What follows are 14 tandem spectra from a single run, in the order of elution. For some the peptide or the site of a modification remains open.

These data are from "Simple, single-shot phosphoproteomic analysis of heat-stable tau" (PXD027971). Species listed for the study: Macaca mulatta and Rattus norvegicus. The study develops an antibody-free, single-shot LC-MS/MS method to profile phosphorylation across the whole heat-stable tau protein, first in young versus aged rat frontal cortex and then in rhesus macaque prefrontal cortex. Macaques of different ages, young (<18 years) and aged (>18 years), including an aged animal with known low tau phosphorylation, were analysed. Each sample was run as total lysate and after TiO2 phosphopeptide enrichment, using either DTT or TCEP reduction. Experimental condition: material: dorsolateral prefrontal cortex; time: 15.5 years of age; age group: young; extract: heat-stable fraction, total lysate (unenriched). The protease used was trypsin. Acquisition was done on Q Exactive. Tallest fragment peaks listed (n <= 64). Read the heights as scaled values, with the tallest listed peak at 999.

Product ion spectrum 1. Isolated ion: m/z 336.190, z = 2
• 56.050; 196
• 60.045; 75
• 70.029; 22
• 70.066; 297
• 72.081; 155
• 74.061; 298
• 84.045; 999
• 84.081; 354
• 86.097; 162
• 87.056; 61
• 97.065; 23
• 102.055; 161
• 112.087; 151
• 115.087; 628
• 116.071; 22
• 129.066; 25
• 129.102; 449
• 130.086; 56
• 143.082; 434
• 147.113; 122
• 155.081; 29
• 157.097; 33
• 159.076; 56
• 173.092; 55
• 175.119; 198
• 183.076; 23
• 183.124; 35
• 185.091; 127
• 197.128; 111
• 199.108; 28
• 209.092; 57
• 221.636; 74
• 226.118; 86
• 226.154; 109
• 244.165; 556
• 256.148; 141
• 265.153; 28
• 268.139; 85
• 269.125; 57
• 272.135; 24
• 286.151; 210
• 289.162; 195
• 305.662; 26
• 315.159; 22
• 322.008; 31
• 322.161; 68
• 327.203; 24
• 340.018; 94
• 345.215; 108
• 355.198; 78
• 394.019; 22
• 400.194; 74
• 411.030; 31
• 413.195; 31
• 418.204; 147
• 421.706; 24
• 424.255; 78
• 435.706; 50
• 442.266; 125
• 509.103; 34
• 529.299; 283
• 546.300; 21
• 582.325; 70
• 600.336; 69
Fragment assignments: 147.113 (y1) | 244.165 (y2) | 345.215 (y3) | 442.266 (y4) | 221.636 (y4^2) | 529.299 (y5) | 265.153 (y5^2) | 600.336 (y6) | 143.082 (b2) | 129.102 (y1-H2O) | 130.086 (y1-NH3) | 226.154 (y2-H2O) | 327.203 (y3-H2O) | 424.255 (y4-H2O) | 256.148 (y5-H2O^2) | 582.325 (y6-H2O) | 115.087 (a2) | 60.045 (Imm-S) | 70.066 (Imm-P) | 74.061 (Imm-T) | 84.081 (Imm-K-NH3)
Top candidate: AASPTPK
Est. probability: 0.99
Theoretical neutral mass: 670.3650 Da
Taxon: Macaca mulatta
Precursor neutral mass: 670.365 Da

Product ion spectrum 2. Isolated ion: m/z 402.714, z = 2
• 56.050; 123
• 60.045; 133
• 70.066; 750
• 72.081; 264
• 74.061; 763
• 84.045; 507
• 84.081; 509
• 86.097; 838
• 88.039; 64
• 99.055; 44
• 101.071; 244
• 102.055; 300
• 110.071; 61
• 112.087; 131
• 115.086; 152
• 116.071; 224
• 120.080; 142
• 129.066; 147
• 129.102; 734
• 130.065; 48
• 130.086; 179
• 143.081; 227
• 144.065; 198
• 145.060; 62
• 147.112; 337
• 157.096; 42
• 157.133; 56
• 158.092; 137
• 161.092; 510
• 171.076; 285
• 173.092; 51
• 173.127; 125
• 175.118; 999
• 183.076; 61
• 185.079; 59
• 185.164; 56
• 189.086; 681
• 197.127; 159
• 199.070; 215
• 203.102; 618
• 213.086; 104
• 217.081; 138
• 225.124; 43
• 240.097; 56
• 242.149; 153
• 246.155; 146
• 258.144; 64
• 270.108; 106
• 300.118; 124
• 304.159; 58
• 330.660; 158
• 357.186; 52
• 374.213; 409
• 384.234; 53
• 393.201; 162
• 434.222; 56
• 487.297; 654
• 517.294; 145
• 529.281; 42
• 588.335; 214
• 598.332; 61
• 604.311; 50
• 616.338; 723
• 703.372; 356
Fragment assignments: 175.118 (y1) | 246.155 (y2) | 374.213 (y3) | 487.297 (y4) | 616.338 (y5) | 703.372 (y6) | 189.086 (b2) | 158.092 (y1-NH3) | 357.186 (y3-NH3) | 598.332 (y5-H2O) | 171.076 (b2-H2O) | 300.118 (b3-H2O) | 74.061 (a1) | 161.092 (a2) | 199.070 (SE-H2O internal) | 217.081 (SE internal) | 242.149 (IQ internal) | 60.045 (Imm-S) | 84.045 (Imm-E-H2O) | 86.097 (Imm-L/I) | 101.071 (Imm-Q) | 102.055 (Imm-E) | 112.087 (Imm-R-NH3)
Top candidate: TSEIQAR
Est. probability: 0.99
Theoretical neutral mass: 803.4137 Da
Precursor neutral mass: 803.413 Da

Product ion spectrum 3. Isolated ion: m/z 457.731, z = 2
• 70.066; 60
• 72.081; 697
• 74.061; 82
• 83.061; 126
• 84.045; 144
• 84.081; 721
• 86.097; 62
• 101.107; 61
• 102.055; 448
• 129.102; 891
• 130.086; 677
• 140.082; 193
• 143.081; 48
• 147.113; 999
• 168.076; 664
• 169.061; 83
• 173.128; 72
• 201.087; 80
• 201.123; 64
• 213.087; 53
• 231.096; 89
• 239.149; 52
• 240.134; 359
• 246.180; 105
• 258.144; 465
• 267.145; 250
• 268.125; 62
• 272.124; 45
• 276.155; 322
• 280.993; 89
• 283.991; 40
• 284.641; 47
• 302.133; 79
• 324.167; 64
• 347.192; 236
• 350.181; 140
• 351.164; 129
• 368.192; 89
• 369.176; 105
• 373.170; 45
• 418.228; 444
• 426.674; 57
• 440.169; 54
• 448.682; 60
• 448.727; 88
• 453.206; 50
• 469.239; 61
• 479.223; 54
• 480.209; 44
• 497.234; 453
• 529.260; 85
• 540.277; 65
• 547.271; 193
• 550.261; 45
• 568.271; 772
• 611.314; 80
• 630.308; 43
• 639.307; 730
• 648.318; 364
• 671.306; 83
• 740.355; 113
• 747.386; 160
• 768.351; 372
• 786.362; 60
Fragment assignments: 147.113 (y1) | 276.155 (y2) | 347.192 (y3) | 547.271 (y5) | 240.134 (b2) | 368.192 (b3) | 568.271 (b5) | 284.641 (b5^2) | 639.307 (b6) | 768.351 (b7) | 129.102 (y1-H2O) | 130.086 (y1-NH3) | 258.144 (y2-H2O) | 529.260 (y5-H2O) | 350.181 (b3-H2O) | 351.164 (b3-NH3) | 550.261 (b5-H2O) | 84.045 (a1) | 540.277 (a5) | 611.314 (a6) | 740.355 (a7) | 448.727 (parent-H2O^2) | 201.087 (AE internal) | 272.124 (AEA internal) | 84.081 (Imm-K-NH3) | 101.107 (Imm-K) | 102.055 (Imm-E)
Top candidate: [Gln->pyro-Glu]-QKQAEAEK
Est. probability: 0.65
Lower-ranked matches: [Gln->pyro-Glu]-QKAQEAEK (confidence 0.10); something else (confidence 0.25)
Precursor neutral mass: 913.447 Da

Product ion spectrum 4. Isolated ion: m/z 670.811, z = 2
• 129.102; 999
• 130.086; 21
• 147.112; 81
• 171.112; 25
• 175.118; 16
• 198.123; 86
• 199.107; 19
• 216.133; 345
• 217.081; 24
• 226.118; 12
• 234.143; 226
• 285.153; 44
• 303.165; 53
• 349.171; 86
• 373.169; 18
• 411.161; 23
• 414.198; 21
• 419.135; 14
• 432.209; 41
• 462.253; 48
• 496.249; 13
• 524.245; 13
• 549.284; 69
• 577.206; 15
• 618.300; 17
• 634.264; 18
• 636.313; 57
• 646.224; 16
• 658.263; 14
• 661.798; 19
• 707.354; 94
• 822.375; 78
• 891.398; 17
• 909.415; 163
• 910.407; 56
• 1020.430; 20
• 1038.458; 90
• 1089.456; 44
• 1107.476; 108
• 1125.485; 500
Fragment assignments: 147.112 (y1) | 234.143 (y2) | 349.171 (y3) | 462.253 (y4) | 549.284 (y5) | 636.313 (y6) | 707.354 (y7) | 822.375 (y8) | 909.415 (y9) | 1038.458 (y10) | 1125.485 (y11) | 216.133 (b2) | 303.165 (b3) | 432.209 (b4) | 634.264 (b6) | 1107.476 (b11) | 129.102 (y1-H2O) | 130.086 (y1-NH3) | 618.300 (y6-H2O) | 891.398 (y9-H2O) | 198.123 (b2-H2O) | 199.107 (b2-NH3) | 285.153 (b3-H2O) | 414.198 (b4-H2O) | 1089.456 (b11-H2O) | 661.798 (parent-H2O^2) | 217.081 (SE internal)
Top candidate: SKSESDASSLDSK
Est. probability: 0.99
Theoretical neutral mass: 1339.6103 Da
Precursor neutral mass: 1339.607 Da

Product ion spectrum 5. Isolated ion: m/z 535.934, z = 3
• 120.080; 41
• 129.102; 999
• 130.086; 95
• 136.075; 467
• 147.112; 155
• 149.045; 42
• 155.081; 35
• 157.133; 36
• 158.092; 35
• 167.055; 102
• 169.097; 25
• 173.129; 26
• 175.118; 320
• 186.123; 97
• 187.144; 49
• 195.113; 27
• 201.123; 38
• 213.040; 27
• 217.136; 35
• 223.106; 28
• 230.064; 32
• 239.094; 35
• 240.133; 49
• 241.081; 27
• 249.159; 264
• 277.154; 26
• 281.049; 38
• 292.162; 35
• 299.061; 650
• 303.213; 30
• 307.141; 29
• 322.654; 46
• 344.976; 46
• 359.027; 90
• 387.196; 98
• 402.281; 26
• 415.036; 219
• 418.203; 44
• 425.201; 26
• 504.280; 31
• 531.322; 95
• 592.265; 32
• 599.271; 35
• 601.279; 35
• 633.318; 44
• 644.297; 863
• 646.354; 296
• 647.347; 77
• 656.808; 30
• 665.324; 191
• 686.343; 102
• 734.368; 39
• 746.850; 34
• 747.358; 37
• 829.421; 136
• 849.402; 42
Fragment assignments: 175.118 (y1) | 418.203 (y3) | 644.297 (y5) | 322.654 (y5^2) | 829.421 (y7) | 601.279 (y10^2) | 665.324 (y11^2) | 746.850 (y12^2) | 277.154 (b2) | 158.092 (y1-NH3) | 592.265 (y10-H2O^2) | 656.808 (y11-NH3^2) | 249.159 (a2) | 136.075 (Imm-Y) | 747.358 (y12^2 13C)
Top candidate: LYKENEGKPENER
Est. probability: 0.99
Theoretical neutral mass: 1604.7794 Da
Taxon: Macaca mulatta
Precursor neutral mass: 1604.780 Da

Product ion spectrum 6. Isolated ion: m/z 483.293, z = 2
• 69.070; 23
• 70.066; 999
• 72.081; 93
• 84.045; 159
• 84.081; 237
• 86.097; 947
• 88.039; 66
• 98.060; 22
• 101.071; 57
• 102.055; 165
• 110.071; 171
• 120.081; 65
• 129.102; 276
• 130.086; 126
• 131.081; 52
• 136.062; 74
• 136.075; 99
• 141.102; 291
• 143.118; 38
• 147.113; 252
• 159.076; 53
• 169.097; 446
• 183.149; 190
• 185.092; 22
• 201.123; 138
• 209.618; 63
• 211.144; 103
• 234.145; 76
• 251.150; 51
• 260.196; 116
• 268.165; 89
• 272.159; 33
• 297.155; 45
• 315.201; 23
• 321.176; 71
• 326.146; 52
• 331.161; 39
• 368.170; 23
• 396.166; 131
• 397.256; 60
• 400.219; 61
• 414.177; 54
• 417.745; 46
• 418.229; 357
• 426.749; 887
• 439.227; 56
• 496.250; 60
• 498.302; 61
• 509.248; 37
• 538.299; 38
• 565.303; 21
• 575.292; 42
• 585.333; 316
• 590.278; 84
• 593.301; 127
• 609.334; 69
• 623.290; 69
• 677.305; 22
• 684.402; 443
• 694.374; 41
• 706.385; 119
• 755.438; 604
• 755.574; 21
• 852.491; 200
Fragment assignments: 147.113 (y1) | 260.196 (y2) | 397.256 (y3) | 498.302 (y4) | 585.333 (y5) | 684.402 (y6) | 755.438 (y7) | 852.491 (y8) | 426.749 (y8^2) | 211.144 (b2) | 706.385 (b7) | 129.102 (y1-H2O) | 130.086 (y1-NH3) | 417.745 (y8-H2O^2) | 183.149 (a2) | 141.102 (PA-CO internal) | 169.097 (PA internal) | 251.150 (HI internal) | 268.165 (PAV internal) | 326.146 (STH internal) | 439.227 (STHI internal) | 593.301 (PAVSTH internal) | 70.066 (Imm-P) | 72.081 (Imm-V) | 84.081 (Imm-K-NH3) | 86.097 (Imm-L/I) | 110.071 (Imm-H)
Top candidate: IPAVSTHIK
Est. probability: 0.99
Theoretical neutral mass: 964.5706 Da
Precursor neutral mass: 964.571 Da
Likely also present: EFHLNESGDPSSK (3+, m/z 482.89): 234.145 (y2) | 321.176 (y3) | 414.177 (b3) | 418.229 (y4) | 590.278 (y6) | 677.305 (y7)

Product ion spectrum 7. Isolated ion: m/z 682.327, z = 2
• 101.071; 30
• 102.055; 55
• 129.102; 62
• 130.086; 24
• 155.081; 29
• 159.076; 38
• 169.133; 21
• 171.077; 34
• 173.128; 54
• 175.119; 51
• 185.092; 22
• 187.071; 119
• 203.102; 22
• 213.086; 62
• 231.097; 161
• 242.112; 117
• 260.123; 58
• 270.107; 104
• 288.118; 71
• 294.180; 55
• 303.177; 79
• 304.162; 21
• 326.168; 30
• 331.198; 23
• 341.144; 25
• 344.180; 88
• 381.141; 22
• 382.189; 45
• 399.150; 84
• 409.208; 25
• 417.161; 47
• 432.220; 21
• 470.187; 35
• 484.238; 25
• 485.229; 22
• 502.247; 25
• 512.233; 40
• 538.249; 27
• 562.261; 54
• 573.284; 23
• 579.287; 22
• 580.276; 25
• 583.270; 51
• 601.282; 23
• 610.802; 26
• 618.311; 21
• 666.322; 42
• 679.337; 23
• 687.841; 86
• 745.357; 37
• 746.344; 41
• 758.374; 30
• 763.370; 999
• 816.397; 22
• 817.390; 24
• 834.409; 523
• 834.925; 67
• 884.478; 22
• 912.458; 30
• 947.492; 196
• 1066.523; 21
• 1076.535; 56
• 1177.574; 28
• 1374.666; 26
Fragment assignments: 175.119 (y1) | 303.177 (y2) | 432.220 (y3) | 579.287 (y4) | 666.322 (y5) | 763.370 (y6) | 382.189 (y6^2) | 834.409 (y7) | 947.492 (y8) | 1076.535 (y9) | 1177.574 (y10) | 187.071 (b2) | 288.118 (b3) | 417.161 (b4) | 601.282 (b6) | 562.261 (y4-NH3) | 745.357 (y6-H2O) | 746.344 (y6-NH3) | 816.397 (y7-H2O) | 270.107 (b3-H2O) | 399.150 (b4-H2O) | 512.233 (b5-H2O) | 583.270 (b6-H2O) | 159.076 (a2) | 260.123 (a3) | 573.284 (a6) | 185.092 (PS internal) | 203.102 (ET-CO internal) | 213.086 (ET-H2O internal) | 231.097 (ET internal) | 326.168 (TEL-H2O internal) | 344.180 (TEL internal) | 101.071 (Imm-Q) | 102.055 (Imm-E)
Top candidate: GETELAPSFEQR
Est. probability: 0.99
Theoretical neutral mass: 1362.6416 Da
Precursor neutral mass: 1362.639 Da

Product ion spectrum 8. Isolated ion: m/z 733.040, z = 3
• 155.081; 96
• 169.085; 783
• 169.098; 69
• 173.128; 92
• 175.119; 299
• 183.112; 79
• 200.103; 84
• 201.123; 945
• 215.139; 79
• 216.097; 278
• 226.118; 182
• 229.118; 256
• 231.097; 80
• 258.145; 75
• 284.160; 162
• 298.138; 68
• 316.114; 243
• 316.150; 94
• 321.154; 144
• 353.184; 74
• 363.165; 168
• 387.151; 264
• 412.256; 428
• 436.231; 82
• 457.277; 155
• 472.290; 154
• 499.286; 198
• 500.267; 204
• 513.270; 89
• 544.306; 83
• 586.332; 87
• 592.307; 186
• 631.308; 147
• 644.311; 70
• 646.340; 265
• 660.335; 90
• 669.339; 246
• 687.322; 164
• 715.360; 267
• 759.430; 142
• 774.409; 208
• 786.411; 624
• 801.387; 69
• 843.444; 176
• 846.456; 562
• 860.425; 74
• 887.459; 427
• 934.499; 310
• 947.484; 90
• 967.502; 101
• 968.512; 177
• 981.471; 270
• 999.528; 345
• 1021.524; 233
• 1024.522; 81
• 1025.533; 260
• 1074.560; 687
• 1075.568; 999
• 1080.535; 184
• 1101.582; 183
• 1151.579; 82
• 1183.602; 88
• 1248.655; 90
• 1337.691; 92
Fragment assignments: 412.256 (y4) | 499.286 (y5) | 774.409 (y7) | 999.528 (y9) | 500.267 (y9^2) | 1183.602 (y11) | 592.307 (y11^2) | 1337.691 (y13) | 669.339 (y13^2) | 200.103 (b2) | 860.425 (b8) | 201.123 (y2-NH3) | 660.335 (y13-H2O^2) | 644.311 (b6-NH3) | 226.118 (APG internal) | 353.184 (SPPA internal) | 363.165 (YQA internal)
Top candidate: AQQGLYQAPGPSPQFQSPPAK
Est. probability: 0.90
Theoretical neutral mass: 2196.0964 Da
Precursor neutral mass: 2196.098 Da

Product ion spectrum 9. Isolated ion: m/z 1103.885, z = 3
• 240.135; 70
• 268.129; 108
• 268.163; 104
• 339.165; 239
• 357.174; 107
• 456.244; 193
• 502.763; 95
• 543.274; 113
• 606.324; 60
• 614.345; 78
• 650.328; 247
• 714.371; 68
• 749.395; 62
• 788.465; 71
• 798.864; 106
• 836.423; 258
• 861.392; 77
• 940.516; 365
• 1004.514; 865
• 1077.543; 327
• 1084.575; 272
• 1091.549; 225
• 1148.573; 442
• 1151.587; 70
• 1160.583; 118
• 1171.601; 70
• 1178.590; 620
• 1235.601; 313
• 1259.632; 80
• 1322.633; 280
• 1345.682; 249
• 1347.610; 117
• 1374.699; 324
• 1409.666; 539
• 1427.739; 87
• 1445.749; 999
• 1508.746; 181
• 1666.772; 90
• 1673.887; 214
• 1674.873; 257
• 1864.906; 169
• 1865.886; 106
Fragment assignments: 650.328 (y5) | 749.395 (y6) | 836.423 (y7) | 1004.514 (y9) | 502.763 (y9^2) | 1091.549 (y10) | 1148.573 (y11) | 1235.601 (y12) | 1322.633 (y13) | 1409.666 (y14) | 1508.746 (y15) | 1864.906 (y19) | 1077.543 (b11) | 1178.590 (b12) | 1374.699 (b14) | 1445.749 (b15) | 940.516 (y9-CH4SO) | 1084.575 (y11-CH4SO) | 1171.601 (y12-CH4SO) | 1160.583 (b12-H2O) | 1427.739 (b15-H2O) | 714.371 (b15-H2O^2) | 268.163 (PVA internal) | 357.174 (APTS internal) | 456.244 (PTSAV internal) | 543.274 (PTSAVS internal)
Top candidate: KLSTTGSSDSITPVAPTSAVSSSGSPASVM[Oxidation]TNIR
Est. probability: 0.90
Theoretical neutral mass: 3308.6406 Da
Precursor neutral mass: 3308.633 Da

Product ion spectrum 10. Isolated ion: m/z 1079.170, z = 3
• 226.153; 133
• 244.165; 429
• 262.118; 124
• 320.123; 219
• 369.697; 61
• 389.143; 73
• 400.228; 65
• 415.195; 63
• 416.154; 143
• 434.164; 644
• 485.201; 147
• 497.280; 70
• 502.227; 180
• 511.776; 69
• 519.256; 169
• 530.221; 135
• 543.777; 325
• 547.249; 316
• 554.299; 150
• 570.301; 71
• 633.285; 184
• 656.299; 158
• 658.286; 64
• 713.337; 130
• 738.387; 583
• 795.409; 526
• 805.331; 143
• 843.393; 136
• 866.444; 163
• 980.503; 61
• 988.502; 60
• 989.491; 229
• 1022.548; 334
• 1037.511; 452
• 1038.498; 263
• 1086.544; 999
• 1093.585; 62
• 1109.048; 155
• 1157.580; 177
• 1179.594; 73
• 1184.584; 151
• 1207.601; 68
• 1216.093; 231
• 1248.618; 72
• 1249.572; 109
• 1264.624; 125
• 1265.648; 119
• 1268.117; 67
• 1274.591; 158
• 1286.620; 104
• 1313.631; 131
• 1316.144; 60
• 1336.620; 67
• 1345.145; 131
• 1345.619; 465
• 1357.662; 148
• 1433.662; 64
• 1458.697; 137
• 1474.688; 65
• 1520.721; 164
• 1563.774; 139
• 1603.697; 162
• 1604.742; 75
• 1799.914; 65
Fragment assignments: 244.165 (y2) | 989.491 (y9) | 1086.544 (y10) | 543.777 (y10^2) | 1157.580 (y11) | 1286.620 (y12) | 1357.662 (y13) | 1458.697 (y14) | 1216.093 (y22^2) | 320.123 (b3) | 434.164 (b4) | 547.249 (b5) | 805.331 (b7) | 226.153 (y2-H2O) | 1022.548 (y10-CH4SO) | 511.776 (y10-CH4SO^2) | 1093.585 (y11-CH4SO) | 1336.620 (y24-NH3^2) | 416.154 (b4-H2O) | 530.221 (b5-NH3) | 658.286 (b6-H2O) | 519.256 (a5) | 262.118 (FN internal) | 633.285 (PYEDK internal)
Top candidate: DGFNIEEPYEDKPDKTAEAPPSEAM[Oxidation]TLPK
Est. probability: 0.90
Theoretical neutral mass: 3234.4915 Da
Taxon: Macaca mulatta
Precursor neutral mass: 3234.488 Da

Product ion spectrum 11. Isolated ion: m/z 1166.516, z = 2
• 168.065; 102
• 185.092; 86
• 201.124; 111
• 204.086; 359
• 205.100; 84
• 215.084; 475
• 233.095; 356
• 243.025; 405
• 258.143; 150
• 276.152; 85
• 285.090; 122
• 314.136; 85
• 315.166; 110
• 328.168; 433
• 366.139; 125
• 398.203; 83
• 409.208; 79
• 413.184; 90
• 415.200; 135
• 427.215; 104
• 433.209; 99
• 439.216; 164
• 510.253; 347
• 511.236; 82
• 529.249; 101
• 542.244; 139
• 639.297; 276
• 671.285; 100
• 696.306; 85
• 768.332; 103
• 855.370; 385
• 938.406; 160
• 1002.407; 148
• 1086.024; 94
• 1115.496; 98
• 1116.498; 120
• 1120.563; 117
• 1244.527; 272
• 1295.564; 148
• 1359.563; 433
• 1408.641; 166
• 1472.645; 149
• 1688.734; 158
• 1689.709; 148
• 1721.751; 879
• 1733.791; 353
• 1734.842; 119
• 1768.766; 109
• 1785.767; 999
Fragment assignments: 276.152 (y2) | 439.216 (y3) | 510.253 (y4) | 639.297 (y5) | 768.332 (y6) | 855.370 (y7) | 1002.407 (y8) | 1115.496 (y9) | 1244.527 (y10) | 1359.563 (y11) | 1472.645 (y12) | 1688.734 (y14) | 1785.767 (y15) | 233.095 (b2) | 433.209 (b4) | 258.143 (y2-H2O) | 938.406 (y8-CH4SO) | 1295.564 (y11-CH4SO) | 671.285 (y11-H2O^2) | 1408.641 (y12-CH4SO) | 1768.766 (y15-NH3) | 215.084 (b2-H2O) | 328.168 (b3-H2O) | 415.200 (b4-H2O) | 529.249 (b5-H2O) | 205.100 (a2) | 185.092 (PS internal) | 201.124 (LS internal) | 314.136 (PSE internal) | 315.166 (LSN internal) | 427.215 (PSEL internal) | 542.244 (PSELD internal) | 1116.498 (y9 13C)
Top candidate: MTLSNPSELDELM[Oxidation]SEEAYEK
Est. probability: 0.99
Theoretical neutral mass: 2331.0134 Da
Taxon: Macaca mulatta
Precursor neutral mass: 2331.017 Da

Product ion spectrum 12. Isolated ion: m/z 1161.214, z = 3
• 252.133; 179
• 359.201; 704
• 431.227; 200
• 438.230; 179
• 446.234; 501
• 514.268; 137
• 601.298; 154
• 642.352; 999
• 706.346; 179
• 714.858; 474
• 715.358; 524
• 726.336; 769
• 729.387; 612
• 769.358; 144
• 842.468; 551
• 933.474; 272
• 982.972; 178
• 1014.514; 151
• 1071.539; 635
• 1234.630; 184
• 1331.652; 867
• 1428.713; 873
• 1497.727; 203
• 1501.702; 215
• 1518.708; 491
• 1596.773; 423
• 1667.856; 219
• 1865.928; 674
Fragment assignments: 359.201 (y3) | 446.234 (y4) | 642.352 (y6) | 729.387 (y7) | 842.468 (y8) | 1014.514 (y10) | 1071.539 (y11) | 1331.652 (y13) | 1428.713 (y14) | 714.858 (y14^2) | 706.346 (b7) | 1518.708 (b15) | 1497.727 (y15-H3PO4) | 1596.773 (y16-H3PO4) | 1667.856 (y17-H3PO4) | 1865.928 (y19-H3PO4) | 933.474 (y19-H3PO4^2) | 1501.702 (b15-NH3) | 431.227 (PGLY internal) | 715.358 (y14^2 13C)
Top candidate: SSPGLYTSPGQDSLQPTAVS[Phospho]PPYGGDISPVSPSR
Est. probability: 0.90
Theoretical neutral mass: 3480.6086 Da
Precursor neutral mass: 3480.620 Da

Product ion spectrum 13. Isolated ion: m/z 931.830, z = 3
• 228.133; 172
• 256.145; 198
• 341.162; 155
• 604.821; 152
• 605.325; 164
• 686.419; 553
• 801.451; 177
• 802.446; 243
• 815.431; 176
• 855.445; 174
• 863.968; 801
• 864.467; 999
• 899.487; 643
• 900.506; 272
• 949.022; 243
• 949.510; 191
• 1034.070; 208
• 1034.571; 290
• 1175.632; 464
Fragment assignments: 604.821 (y11^2) | 815.431 (y15^2) | 863.968 (y16^2) | 899.487 (y17^2) | 949.022 (y18^2) | 1034.070 (y20^2) | 1175.632 (y22^2) | 228.133 (b2) | 855.445 (y16-NH3^2) | 341.162 (PWG internal) | 605.325 (y11^2 13C) | 864.467 (y16^2 13C) | 1034.571 (y20^2 13C)
Top candidate: LNSEPWGLVAPPQPVPPTEGRPGIER
Est. probability: 0.90
Theoretical neutral mass: 2792.4610 Da
Taxon: Macaca mulatta
Precursor neutral mass: 2792.468 Da

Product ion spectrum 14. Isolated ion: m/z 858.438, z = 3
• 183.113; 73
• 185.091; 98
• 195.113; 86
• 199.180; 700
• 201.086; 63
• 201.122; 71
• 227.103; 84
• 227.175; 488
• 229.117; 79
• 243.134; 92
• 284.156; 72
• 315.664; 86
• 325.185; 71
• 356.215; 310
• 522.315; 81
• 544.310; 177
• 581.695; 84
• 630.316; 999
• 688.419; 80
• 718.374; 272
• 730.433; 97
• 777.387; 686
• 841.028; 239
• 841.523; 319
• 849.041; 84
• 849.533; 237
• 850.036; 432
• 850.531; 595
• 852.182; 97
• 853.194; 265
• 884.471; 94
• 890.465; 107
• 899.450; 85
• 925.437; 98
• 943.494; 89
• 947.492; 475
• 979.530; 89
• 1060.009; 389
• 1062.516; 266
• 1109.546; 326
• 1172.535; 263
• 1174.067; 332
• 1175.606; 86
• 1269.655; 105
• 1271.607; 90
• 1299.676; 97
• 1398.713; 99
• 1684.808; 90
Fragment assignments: 630.316 (y6) | 315.664 (y6^2) | 777.387 (y7) | 890.465 (y8) | 947.492 (y9) | 1062.516 (y10) | 1175.606 (y11) | 1060.009 (y20^2) | 1109.546 (y21^2) | 1174.067 (y22^2) | 227.175 (b2) | 356.215 (b3) | 884.471 (b8) | 1398.713 (b13) | 199.180 (a2) | 201.086 (EA internal) | 201.122 (EV-CO internal) | 229.117 (EV internal) | 243.134 (LE internal)
Top candidate: LLEVGSERPVSC[Carbamidomethyl]ALDGLFPASEAR
Est. probability: 0.90
Theoretical neutral mass: 2572.2955 Da
Precursor neutral mass: 2572.292 Da